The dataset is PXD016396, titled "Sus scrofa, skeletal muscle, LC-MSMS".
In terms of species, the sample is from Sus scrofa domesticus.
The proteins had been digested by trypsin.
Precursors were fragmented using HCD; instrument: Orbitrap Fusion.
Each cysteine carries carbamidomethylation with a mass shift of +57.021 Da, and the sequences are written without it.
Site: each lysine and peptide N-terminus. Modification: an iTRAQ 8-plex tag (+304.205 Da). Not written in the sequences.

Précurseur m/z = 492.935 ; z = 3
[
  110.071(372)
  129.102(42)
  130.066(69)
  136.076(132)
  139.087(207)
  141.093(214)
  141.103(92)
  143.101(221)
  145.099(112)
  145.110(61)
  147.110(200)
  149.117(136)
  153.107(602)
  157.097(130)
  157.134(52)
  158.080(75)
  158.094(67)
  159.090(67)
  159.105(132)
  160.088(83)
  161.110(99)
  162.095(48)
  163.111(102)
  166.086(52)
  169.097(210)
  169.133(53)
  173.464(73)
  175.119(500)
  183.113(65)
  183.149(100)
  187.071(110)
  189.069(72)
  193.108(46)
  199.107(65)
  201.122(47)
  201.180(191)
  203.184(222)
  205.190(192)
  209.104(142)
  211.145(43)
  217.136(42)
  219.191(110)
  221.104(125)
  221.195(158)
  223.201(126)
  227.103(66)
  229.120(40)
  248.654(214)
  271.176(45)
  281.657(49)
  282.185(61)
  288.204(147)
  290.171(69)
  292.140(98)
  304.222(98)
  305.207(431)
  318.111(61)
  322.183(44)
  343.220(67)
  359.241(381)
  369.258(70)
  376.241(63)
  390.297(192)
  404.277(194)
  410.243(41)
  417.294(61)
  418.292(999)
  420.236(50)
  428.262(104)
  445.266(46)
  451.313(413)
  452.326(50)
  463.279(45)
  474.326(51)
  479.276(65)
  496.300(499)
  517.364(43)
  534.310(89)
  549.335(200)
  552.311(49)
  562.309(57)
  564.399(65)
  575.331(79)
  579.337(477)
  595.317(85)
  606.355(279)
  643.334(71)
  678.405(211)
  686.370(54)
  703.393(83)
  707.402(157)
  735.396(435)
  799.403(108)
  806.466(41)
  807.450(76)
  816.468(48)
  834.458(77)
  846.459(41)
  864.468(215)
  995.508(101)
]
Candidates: {"IMGEVM(ox)HALR": "99%"}
PTMs: oxidation on M6
Elemental formula: C56[13C]7H109N18[15N]O17S2
Calculated monoisotopic mass: 1475.7895 Da
Explained intensity: 42%
Bonds covered: 9 of 9
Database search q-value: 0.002
Precursor neutral mass: 1475.783 Da
Stretches of unproven order: none
Fragment matches: 418.292 b1, 175.119 y1, 496.300 y4, 579.337 y5-CH4SO, 735.396 b4, 359.241 y3, 110.071 imm. H, 606.355 b3, 864.468 y8-CH4SO, 248.654 y4 2+, 678.405 y6-CH4SO, 549.335 b2, 390.297 a1, 707.402 a4, 288.204 y2, 995.508 y9-CH4SO, 834.458 b5, 807.450 y7-CH4SO, 643.334 y5, 158.094 y1-NH3, 479.276 y4-NH3, 318.111 int(MGE), 816.468 b5-H2O, 271.176 y2-NH3